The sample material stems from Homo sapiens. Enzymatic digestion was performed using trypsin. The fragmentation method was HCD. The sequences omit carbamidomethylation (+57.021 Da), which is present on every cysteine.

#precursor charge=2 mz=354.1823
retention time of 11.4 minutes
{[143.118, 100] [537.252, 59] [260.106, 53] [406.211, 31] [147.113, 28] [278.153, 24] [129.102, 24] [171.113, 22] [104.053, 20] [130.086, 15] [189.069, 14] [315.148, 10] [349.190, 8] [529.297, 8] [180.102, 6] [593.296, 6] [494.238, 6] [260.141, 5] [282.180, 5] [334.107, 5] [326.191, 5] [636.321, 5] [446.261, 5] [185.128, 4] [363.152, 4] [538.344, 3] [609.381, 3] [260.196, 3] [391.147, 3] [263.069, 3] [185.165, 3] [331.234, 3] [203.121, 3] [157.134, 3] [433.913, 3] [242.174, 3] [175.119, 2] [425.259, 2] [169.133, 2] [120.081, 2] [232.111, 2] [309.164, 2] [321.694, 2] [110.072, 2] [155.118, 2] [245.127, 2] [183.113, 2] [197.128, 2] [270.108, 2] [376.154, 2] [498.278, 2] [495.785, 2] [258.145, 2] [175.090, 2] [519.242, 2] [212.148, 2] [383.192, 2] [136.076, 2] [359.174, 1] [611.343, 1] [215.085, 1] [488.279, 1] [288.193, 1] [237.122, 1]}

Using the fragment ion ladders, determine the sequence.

The neutral mass calculated from the precursor m/z 354.1823 and charge 2+ is 706.350 Da.

y ladder (C-terminus first), start = water + proton (19.018):
y1 147.113: +128.095 = K
y2 278.153: +131.040 = M
y3 349.190: +71.037 = A
y4 406.211: +57.021 = G
y5 537.252: +131.041 = M
y6 636.321: +99.069 = V
Last y ion to MH+: 71.04 = A

b fragments, read from the N-terminus, starting with one proton (1.007):
b2 171.113: +170.106 = possibly A + V, or G + L/I (order not shown)
b4 359.174: +188.061 = possibly G + M, or S + T (order not shown)
Step from the final b ion to the whole peptide (MH+ - H2O): 330.17 = an open gap

The peptide matched here is AVMGAMK; its mass is calculated as 706.351 Da.

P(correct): 99%
Fragment matches: 104.053 (immonium M), 129.102 (y1-H2O), 130.086 (y1-NH3), 143.118 (a2), 147.113 (y1), 171.113 (b2), 189.069 (internal MG), 260.106 (internal MGA), 260.141 (y2-H2O), 278.153 (y2), 349.190 (y3), 359.174 (b4), 391.147 (internal MGAM), 406.211 (y4), 537.252 (y5), 636.321 (y6)